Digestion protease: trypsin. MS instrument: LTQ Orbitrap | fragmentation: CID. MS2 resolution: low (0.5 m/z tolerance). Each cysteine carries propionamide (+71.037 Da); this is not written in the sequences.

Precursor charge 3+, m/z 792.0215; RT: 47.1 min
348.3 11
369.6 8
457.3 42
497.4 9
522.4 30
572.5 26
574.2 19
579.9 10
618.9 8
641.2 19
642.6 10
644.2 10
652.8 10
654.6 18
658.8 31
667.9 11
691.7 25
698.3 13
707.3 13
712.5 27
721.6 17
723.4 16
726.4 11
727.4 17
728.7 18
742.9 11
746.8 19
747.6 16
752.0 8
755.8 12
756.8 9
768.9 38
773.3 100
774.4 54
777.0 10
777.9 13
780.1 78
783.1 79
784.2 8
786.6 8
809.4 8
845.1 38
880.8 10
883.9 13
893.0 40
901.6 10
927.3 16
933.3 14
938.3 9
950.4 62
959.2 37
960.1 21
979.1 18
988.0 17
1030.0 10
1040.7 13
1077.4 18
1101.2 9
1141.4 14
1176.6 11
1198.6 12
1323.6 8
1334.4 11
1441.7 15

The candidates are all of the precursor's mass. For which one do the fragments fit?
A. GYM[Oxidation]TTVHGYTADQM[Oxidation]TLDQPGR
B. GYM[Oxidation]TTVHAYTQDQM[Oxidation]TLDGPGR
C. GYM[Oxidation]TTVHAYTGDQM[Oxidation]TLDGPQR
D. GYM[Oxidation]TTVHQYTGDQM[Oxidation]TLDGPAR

Final answer: C, GYM[Oxidation]TTVHAYTGDQM[Oxidation]TLDGPQR. Counting the matched b and y ions gives 13 for A, 7 for B, 17 for C and 4 for D.

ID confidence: 98%
Fragment assignments: y4 at 457.3; y5 at 572.5; y8 at 933.3; y10 at 1176.6; y12++ at 667.9; y19++ at 1077.4; y20+++ at 773.3; b10 at 1141.4; b11 at 1198.6; b13 at 1441.7; b13++ at 721.6; b15++ at 845.1; b17++ at 959.2; b18++ at 988.0; b13-H2O++ at 712.5; b16-H2O++ at 893.0; b17-H2O++ at 950.4; b18-H2O++ at 979.1